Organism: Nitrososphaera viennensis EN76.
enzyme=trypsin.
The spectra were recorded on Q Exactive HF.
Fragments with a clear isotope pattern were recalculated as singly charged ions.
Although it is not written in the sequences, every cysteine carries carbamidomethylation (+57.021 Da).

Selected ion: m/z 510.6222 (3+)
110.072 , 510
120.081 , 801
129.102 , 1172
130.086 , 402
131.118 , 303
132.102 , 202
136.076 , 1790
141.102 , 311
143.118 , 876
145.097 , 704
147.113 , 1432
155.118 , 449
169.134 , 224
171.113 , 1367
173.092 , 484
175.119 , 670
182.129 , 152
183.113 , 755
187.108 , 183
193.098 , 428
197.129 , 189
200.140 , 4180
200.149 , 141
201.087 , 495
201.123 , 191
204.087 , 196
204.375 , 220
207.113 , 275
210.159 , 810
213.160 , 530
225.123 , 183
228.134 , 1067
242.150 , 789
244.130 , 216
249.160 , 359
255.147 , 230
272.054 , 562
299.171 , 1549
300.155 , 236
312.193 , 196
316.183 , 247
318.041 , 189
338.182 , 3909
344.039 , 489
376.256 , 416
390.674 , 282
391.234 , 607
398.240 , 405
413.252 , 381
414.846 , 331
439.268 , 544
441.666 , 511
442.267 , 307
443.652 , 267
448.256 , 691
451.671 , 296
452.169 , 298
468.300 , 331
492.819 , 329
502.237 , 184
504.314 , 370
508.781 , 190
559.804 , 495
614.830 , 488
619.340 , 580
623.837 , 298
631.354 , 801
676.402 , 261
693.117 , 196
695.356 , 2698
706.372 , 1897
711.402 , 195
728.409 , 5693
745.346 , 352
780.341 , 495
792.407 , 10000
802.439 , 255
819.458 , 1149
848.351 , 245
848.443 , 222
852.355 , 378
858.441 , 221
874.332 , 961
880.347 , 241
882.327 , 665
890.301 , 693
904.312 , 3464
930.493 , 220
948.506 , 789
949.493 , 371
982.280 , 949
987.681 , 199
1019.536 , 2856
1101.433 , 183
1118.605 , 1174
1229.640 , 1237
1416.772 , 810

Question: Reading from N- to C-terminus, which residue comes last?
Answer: Residue: lysine (K).

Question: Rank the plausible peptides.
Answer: LGLQVAELSDQTKK - secure

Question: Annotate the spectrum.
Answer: y1-H2O+ at 129.102, y1-NH3+ at 130.086, a2+ at 143.118, y1+ at 147.113, b2+ at 171.113, internal GLQ at 299.171, internal VAE at 300.155, y3+ at 376.256, internal GLQV at 398.240, y4+ at 504.314, y10++ at 559.804, y11-H2O++ at 614.830, y5+ at 619.340, y11++ at 623.837, y6+ at 706.372, b7+ at 711.402, y7-NH3+ at 802.439, y7+ at 819.458, y8-H2O+ at 930.493, y8+ at 948.506, y9+ at 1019.536, y10+ at 1118.605, y11-NH3+ at 1229.640, y13+ at 1416.772